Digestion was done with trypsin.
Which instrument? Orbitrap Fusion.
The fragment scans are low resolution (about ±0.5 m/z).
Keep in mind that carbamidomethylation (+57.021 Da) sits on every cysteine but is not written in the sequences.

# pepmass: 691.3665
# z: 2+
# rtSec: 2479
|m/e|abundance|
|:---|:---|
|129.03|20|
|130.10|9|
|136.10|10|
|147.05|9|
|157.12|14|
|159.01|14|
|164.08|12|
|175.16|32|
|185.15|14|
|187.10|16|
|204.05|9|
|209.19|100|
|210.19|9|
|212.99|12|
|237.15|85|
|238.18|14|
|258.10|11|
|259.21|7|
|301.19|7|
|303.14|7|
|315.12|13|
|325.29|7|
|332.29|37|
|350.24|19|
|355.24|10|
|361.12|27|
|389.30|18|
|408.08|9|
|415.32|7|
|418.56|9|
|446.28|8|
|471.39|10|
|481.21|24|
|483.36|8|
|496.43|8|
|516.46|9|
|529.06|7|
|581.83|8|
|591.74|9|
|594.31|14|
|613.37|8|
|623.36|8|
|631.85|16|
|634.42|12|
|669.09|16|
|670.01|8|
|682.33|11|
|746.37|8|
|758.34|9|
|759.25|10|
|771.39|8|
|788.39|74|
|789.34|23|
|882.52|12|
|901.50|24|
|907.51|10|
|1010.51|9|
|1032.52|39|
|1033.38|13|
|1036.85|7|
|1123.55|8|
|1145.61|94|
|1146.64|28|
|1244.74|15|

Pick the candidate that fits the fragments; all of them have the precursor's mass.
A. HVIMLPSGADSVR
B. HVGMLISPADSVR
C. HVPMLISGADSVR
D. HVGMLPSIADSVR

Option A.

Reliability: confident, 99%
Assignments: [(175.16, "y1"), (361.12, "y3"), (303.14, "y6^2"), (788.39, "y8"), (901.50, "y9"), (1032.52, "y10"), (1145.61, "y11"), (1244.74, "y12"), (237.15, "b2"), (350.24, "b3"), (481.21, "b4"), (594.31, "b5"), (157.12, "y1-18"), (771.39, "y8-17"), (332.29, "b3-18"), (209.19, "a2"), (682.33, "p-18^2"), (789.34, "y8+i"), (1033.38, "y10+i"), (1146.64, "y11+i")]